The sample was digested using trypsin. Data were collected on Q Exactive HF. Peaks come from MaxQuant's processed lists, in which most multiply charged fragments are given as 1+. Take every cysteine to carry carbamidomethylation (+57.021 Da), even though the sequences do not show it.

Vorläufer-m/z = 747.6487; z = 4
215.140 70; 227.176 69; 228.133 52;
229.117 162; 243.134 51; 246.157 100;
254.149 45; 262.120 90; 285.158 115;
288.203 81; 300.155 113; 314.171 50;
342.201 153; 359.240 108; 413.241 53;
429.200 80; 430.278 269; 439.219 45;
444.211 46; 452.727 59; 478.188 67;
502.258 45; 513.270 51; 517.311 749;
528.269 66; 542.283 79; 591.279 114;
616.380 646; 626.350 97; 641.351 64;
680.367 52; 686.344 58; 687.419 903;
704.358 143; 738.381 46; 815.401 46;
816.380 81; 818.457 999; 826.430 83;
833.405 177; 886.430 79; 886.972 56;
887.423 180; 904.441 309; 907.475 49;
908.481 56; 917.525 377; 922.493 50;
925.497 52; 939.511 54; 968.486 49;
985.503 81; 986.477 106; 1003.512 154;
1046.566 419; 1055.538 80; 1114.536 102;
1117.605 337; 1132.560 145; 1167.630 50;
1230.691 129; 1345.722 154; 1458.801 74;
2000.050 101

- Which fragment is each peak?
  int LE-CO at 215.140 | int LL at 227.176 | int NL at 228.133 | int DL at 229.117 | int LE at 243.134 | y2 at 246.157 | b2 at 262.120 | int LGN at 285.158 | int EAV at 300.155 | int LEA at 314.171 | int DLL at 342.201 | y3 at 359.240 | int LEAV at 413.241 | int EAVE at 429.200 | y4 at 430.278 | int NTDL at 444.211 | y5 at 517.311 | b5 at 591.279 | y6 at 616.380 | y7 at 687.419 | b6 at 704.358 | b7-H2O at 815.401 | b7-NH3 at 816.380 | y8 at 818.457 | b7 at 833.405 | b8-H2O at 886.430 | b8-NH3 at 887.423 | b8 at 904.441 | y9 at 917.525 | b9-H2O at 985.503 | b9-NH3 at 986.477 | b9 at 1003.512 | y10 at 1046.566 | b10-H2O at 1114.536 | y11 at 1117.605 | b10 at 1132.560 | y12 at 1230.691 | y13 at 1345.722 | y14 at 1458.801

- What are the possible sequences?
  - FNTDLLEAVELGNLLDLAEVMAVSALAR | 0.99

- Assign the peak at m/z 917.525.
  At m/z 917.525: y9, corresponding to the last 9 residues (VMAVSALAR), charge 1+.